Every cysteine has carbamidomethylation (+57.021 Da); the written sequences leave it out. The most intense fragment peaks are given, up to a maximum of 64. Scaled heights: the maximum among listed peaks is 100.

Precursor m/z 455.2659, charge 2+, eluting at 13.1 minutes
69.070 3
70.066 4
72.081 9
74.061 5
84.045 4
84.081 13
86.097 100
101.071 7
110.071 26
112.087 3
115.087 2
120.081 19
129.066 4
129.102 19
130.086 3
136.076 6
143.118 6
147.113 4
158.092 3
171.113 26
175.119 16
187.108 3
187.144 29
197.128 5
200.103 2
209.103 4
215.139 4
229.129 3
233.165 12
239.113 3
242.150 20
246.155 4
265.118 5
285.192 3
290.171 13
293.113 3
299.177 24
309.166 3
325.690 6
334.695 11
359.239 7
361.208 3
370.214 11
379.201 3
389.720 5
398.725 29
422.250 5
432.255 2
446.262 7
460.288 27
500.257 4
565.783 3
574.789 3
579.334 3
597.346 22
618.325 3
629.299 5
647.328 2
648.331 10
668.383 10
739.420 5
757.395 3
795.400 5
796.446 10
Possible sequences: no confident match
Observed mass: 908.517 Da

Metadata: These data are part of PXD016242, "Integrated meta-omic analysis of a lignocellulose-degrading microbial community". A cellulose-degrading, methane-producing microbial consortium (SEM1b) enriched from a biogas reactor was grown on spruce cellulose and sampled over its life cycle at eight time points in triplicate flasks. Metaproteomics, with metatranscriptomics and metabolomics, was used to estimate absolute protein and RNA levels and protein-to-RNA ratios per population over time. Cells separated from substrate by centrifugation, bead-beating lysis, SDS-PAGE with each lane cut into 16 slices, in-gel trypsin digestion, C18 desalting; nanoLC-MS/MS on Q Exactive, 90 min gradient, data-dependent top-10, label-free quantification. Experimental condition: organism: SEM1b microbial consortium (Ruminiclostridium thermocellum, Coprothermobacter proteolyticus, Methanothermobacter thermautotrophicus and others); material: cells from culture; medium: spruce cellulose medium; time: 23 h. The proteins were cleaved with trypsin. Instrument: Q Exactive; fragmentation: HCD.